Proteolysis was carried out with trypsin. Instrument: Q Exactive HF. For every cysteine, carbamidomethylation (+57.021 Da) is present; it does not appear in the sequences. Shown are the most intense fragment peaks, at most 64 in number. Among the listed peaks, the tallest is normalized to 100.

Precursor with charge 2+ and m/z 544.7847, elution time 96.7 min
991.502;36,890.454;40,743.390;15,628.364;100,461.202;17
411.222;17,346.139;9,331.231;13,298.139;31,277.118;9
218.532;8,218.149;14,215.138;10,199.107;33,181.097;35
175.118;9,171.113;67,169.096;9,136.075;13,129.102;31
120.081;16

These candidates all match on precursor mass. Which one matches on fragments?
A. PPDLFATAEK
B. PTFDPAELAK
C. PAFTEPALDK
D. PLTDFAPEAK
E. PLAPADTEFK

B

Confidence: near certain, 99%
Assignments:
| m/z | ion |
|---|---|
| 218.15 | y2 |
| 331.23 | y3 |
| 628.36 | y6 |
| 743.39 | y7 |
| 890.45 | y8 |
| 991.50 | y9 |
| 199.11 | b2 |
| 461.20 | b4 |
| 129.10 | y1-H2O |
| 181.10 | b2-H2O |
| 171.11 | a2 |
| 169.10 | internal PA |
| 298.14 | internal PAE |
| 411.22 | internal PAEL |
| 120.08 | F immonium |